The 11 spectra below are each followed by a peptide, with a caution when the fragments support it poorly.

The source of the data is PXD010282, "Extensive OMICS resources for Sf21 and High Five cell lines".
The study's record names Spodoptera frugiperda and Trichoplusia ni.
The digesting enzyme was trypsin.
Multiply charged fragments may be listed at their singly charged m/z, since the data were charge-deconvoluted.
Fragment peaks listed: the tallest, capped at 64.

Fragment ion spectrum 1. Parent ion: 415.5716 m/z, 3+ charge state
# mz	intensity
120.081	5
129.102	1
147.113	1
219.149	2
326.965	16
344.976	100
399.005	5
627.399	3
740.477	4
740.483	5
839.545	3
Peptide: EEFVIQRPVK - 90%
Molecular formula: C57H93N15O16; Cleavages seen: 4 of 9; Taxon: Trichoplusia ni
Fragment annotation:
120.08	F immonium
740.48	y6+
627.40	y5+
839.55	y7+
147.11	y1+
129.10	y1-H2O+

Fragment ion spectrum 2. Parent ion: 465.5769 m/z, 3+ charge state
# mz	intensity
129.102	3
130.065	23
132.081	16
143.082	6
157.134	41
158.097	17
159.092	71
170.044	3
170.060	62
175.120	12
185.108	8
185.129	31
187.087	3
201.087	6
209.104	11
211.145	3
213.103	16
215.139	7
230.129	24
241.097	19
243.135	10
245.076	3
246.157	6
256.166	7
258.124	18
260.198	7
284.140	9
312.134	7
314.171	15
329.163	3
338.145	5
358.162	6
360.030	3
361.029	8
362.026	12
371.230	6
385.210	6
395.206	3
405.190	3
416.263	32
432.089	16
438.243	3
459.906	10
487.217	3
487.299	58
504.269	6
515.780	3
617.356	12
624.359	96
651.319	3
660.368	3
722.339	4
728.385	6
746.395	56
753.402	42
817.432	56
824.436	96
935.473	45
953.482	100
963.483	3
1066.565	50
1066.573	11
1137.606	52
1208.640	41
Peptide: WAALEAEHAGLAR - 99%
Molecular formula: C62H95N19O18; Cleavages seen: 11 of 12; Taxon: Trichoplusia ni
Fragment annotation:
953.48	y9+
624.36	y6+
824.44	y8+
159.09	W immonium
487.30	y5+
1137.61	y11+
1066.57	y10+
935.47	y9-H2O+
753.40	y7+
157.13	internal AL-CO
1208.64	y12+
416.26	y4+
185.13	internal AL
230.13	a2+
258.12	b2+
314.17	internal ALE
175.12	y1+
209.10	internal HA
243.14	internal LE
459.91	parent-NH3+++
256.17	internal AAL
215.14	internal LE-CO
201.09	internal EA
246.16	y2+
143.08	internal AA
385.21	internal AALE
338.15	internal AEH
329.16	b3+

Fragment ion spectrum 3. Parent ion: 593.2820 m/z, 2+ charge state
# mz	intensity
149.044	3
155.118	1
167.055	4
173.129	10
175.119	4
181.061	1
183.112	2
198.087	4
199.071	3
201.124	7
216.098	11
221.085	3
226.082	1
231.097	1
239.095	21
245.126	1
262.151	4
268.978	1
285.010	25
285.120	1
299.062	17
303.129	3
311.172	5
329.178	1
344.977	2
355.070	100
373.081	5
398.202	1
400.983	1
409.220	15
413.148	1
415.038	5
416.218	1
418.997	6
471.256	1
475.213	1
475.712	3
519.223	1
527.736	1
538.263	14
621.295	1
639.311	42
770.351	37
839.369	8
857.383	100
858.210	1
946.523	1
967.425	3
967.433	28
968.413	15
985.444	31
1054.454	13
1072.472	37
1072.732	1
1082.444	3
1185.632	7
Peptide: LSQSMTEFSR - 99%
Molecular formula: C49H80N14O18S; Cleavages seen: 9 of 9
Fragment annotation:
857.38	y7+
639.31	y5+
770.35	y6+
1072.47	y9+
985.44	y8+
967.43	y8-H2O+
409.22	y3+
968.41	y8-NH3+
538.26	y4+
1054.45	y9-H2O+
216.10	internal SQ
173.13	a2+
839.37	y7-H2O+
201.12	b2+
311.17	b3-H2O+
262.15	y2+
198.09	internal SQ-H2O
175.12	y1+
303.13	internal SQS
183.11	b2-H2O+
285.12	internal SQS-H2O
527.74	y9-H2O++
398.20	b4-H2O+
231.10	internal TE
621.30	y5-H2O+
245.13	y2-NH3+
416.22	b4+
329.18	b3+

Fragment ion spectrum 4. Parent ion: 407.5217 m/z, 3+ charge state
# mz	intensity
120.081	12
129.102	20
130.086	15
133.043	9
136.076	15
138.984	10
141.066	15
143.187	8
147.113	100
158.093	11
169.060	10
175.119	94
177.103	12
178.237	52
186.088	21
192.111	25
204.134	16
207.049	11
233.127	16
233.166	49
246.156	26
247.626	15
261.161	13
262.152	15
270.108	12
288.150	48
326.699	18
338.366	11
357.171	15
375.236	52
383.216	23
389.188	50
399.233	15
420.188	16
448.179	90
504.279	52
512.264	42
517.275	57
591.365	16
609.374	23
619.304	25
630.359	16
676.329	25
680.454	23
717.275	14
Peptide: RMC[Carbamidomethyl]PGDELSR - 99%
Molecular formula: C47H81N17O17S2; Cleavages seen: 8 of 9
Fragment annotation:
175.12	y1+
448.18	b3+
375.24	y3+
504.28	y4+
288.15	b2+
619.30	y5+
676.33	y6+
420.19	a3+
262.15	y2+
717.28	b6+
270.11	internal PGD
158.09	y1-NH3+
133.04	C(cam) immonium

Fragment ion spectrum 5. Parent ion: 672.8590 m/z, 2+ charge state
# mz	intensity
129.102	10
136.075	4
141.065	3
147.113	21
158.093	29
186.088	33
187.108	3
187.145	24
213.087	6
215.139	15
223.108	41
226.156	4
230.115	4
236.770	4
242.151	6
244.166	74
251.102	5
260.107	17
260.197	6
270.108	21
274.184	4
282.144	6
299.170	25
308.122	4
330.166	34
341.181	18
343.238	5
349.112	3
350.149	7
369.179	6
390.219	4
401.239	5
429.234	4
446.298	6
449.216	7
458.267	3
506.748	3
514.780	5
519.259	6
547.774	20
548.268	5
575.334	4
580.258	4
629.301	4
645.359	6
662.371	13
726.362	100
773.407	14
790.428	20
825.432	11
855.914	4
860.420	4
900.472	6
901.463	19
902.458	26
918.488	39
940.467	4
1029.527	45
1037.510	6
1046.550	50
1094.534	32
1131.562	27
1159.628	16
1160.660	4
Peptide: NALQQQSESVLK - 99%
Molecular formula: C56H97N17O21; Cleavages seen: 9 of 11
Fragment annotation:
1046.55	y9+
1029.53	y9-NH3+
918.49	y8+
186.09	b2+
158.09	a2+
299.17	b3+
147.11	y1+
790.43	y7+
901.46	y8-NH3+
1159.63	y10+
773.41	y7-NH3+
662.37	y6+
129.10	y1-H2O+
900.47	y8-H2O+
446.30	y4+
282.14	b3-NH3+
260.20	y2+
514.78	y9-H2O++
429.23	internal ESVL
575.33	y5+

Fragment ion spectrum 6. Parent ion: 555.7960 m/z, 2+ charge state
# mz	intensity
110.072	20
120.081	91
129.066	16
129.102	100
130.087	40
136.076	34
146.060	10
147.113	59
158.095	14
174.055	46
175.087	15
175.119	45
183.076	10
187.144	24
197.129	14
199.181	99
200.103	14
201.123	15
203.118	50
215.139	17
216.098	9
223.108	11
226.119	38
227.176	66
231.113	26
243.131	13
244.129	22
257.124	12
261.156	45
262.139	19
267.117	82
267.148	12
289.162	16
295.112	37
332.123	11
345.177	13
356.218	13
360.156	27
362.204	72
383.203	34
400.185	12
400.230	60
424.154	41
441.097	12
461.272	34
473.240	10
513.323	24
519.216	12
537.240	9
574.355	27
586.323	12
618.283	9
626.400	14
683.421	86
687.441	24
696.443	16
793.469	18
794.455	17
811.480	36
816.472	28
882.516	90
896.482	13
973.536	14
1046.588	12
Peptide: M[Oxidation]FELLVTNK - 99%
Molecular formula: C50H83N11O15S; Cleavages seen: 7 of 8
Fragment annotation:
129.10	y1-H2O+
120.08	F immonium
267.12	a2+
362.20	y3+
400.23	y7-NH3++
147.11	y1+
261.16	y2+
424.15	b3+
130.09	y1-NH3+
295.11	b2+
461.27	y4+
360.16	b3-CH4SO+
574.36	y5+
231.11	b2-CH4SO+
687.44	y6+
244.13	y2-NH3+
356.22	internal ELL
345.18	y3-NH3+
586.32	b5-CH4SO+
473.24	b4-CH4SO+
537.24	b4+

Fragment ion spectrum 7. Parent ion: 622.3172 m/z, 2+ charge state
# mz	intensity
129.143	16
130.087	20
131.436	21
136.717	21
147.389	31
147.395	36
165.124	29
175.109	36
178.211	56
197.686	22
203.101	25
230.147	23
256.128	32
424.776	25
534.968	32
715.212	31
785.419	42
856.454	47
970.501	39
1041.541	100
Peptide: TTANASVDHLSK - 90%
Molecular formula: C51H86N16O20; Cleavages seen: 4 of 11
Fragment annotation:
1041.54	y10+
856.45	y8+
785.42	y7+
970.50	y9+
175.11	a2+
256.13	b3-H2O+
203.10	b2+
130.09	y1-NH3+

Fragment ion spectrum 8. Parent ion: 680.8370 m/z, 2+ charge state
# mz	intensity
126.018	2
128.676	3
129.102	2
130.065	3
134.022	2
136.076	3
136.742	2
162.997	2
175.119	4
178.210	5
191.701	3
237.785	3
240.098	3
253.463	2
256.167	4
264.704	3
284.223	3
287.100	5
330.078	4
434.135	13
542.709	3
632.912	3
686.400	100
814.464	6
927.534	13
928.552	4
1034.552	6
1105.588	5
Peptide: NDGM[Oxidation]LQPPLGFR - 90%
Molecular formula: C59H93N17O18S; Cleavages seen: 5 of 11
Fragment annotation:
686.40	y6+
434.14	b4+
927.53	y8+
814.46	y7+
287.10	b3+
175.12	y1+

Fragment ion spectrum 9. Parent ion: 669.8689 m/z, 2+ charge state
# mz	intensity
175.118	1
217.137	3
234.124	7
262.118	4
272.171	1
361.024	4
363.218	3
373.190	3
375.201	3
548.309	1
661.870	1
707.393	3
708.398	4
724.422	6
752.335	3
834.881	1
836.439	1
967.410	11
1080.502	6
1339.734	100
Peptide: MLQLEPAQRPR - 90%
Molecular formula: C57H99N19O16S; Cleavages seen: 4 of 10
Fragment annotation:
724.42	y6+
217.14	a2+
707.39	y6-NH3+
373.19	b3+
175.12	y1+
272.17	y2+
836.44	y7-NH3+

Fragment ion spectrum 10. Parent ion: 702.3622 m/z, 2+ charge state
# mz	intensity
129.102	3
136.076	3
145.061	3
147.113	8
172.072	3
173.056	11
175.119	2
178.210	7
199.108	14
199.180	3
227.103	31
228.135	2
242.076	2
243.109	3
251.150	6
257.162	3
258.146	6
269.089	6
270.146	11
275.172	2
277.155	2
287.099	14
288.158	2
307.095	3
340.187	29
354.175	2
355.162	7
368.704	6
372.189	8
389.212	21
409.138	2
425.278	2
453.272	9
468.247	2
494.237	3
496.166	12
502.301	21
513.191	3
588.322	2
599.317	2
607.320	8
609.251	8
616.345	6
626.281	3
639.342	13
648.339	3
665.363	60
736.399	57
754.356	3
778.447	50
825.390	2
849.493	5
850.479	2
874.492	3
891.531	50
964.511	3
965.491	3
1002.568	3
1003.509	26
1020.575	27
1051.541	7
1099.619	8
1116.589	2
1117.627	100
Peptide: DGNPELIYLNQK - 99%
Molecular formula: C62H98N16O21; Cleavages seen: 10 of 11; Taxon: Trichoplusia ni
Fragment annotation:
1117.63	y9+
665.36	y5+
778.45	y6+
891.53	y7+
227.10	internal PE
340.19	internal PEL
1020.58	y8+
502.30	y4+
389.21	y3+
287.10	b3+
199.11	internal PE-CO
496.17	b5-NH3+
173.06	b2+
453.27	internal PELI
372.19	y3-NH3+
147.11	y1+
1099.62	y9-H2O+
609.25	b6-NH3+
269.09	b3-H2O+
258.15	y2-NH3+
616.35	y10++
136.08	Y immonium
145.06	a2+
257.16	y2-H2O+
129.10	y1-H2O+
1002.57	y8-H2O+
172.07	internal GN
648.34	y5-NH3+
243.11	internal NQ
626.28	b6+
513.19	b5+
275.17	y2+
228.14	internal LN
277.16	internal IY

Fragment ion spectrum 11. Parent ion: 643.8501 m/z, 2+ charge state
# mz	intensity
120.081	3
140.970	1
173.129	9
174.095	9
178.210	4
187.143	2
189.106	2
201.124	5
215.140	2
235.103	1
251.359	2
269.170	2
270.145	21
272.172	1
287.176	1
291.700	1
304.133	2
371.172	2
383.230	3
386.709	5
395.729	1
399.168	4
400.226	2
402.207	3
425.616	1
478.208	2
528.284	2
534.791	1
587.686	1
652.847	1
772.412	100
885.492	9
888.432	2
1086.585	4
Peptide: RSASLSREPGAR - 75%
Fragment annotation:
772.41	y7+
173.13	internal SL-CO
885.49	y8+
386.71	y7++
201.12	internal SL
402.21	b4+
400.23	y4+